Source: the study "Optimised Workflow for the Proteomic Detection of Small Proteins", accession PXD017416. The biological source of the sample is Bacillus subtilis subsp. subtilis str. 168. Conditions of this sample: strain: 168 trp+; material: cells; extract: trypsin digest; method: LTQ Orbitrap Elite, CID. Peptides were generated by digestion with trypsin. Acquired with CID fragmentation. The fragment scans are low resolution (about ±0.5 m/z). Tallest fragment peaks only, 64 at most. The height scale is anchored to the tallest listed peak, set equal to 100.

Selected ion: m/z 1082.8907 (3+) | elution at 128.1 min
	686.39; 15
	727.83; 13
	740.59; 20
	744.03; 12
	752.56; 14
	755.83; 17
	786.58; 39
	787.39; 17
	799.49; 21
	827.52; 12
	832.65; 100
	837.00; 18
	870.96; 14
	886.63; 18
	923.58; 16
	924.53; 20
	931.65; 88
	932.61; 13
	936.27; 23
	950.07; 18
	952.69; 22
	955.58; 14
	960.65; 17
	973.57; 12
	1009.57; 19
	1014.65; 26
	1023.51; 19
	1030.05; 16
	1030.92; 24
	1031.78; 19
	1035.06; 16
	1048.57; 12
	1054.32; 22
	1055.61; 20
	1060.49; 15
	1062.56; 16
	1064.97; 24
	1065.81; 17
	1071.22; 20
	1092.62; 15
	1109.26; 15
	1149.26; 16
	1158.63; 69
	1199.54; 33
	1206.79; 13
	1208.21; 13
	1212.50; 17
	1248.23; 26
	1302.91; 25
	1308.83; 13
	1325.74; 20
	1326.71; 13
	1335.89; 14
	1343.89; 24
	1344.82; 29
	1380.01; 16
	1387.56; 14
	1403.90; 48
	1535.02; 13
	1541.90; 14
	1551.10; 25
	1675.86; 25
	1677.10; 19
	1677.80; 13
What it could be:
1. AVATNEVNAAMGTIC[Carbamidomethyl]ATPTAGSAGVVPGTLFAVK [very likely, 90%]
Calculated mass: 3245.6424 Da | Precursor error: +2.4 ppm | Share of listed intensity explained: 45% | Cleavages seen: 10 of 33 | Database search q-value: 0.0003 | Protein match: Probable L-serine dehydratase, alpha chain (sdaAA, O34607) | Location: 96-129 | Order taken from the database: A1-N8, A9-I14, C15-A16, P18-A20, G21-G24, P27-T29, L30-V33
Marked peaks: [(786.58, "y17(2+)"), (799.49, "b8"), (832.65, "y8"), (837.00, "y18(2+)"), (923.58, "b10-H2O"), (924.53, "b10-NH3"), (931.65, "y9"), (932.61, "y9 13C"), (952.69, "y20(2+)"), (1055.61, "b11-NH3"), (1109.26, "b24(2+)"), (1158.63, "b25(2+)"), (1199.54, "b26-H2O(2+)"), (1208.21, "b26(2+)"), (1302.91, "y14"), (1325.74, "b14-H2O"), (1335.89, "b29(2+)"), (1343.89, "b14"), (1541.90, "b33-H2O(2+)"), (1551.10, "b33(2+)"), (1675.86, "b17")]